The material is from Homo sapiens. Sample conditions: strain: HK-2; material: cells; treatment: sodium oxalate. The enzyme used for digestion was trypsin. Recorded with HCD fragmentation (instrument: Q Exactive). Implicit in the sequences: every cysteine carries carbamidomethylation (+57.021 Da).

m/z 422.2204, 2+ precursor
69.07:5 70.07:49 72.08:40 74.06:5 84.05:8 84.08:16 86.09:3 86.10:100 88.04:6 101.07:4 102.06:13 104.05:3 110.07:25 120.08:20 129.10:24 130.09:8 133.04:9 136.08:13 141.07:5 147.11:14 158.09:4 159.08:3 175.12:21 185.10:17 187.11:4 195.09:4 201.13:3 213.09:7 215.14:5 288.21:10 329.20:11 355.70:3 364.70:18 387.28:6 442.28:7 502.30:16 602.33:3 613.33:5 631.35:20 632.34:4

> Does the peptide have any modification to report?
Nope.

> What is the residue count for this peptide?
Length: 7 residues.

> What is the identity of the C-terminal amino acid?
It is arginine (R).

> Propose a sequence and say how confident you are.
DPEDVIR (firm)

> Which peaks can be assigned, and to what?
70.07 [imm P], 72.08 [imm V], 84.05 [imm E-H2O], 86.10 [imm L/I], 88.04 [a1], 102.06 [imm E], 158.09 [y1-NH3], 175.12 [y1], 185.10 [a2], 213.09 [b2], 288.21 [y2], 355.70 [y6-H2O^2], 364.70 [y6^2], 387.28 [y3], 502.30 [y4], 613.33 [y5-H2O], 631.35 [y5]

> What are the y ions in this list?
y1, y2, y3, y4, y5 and y6.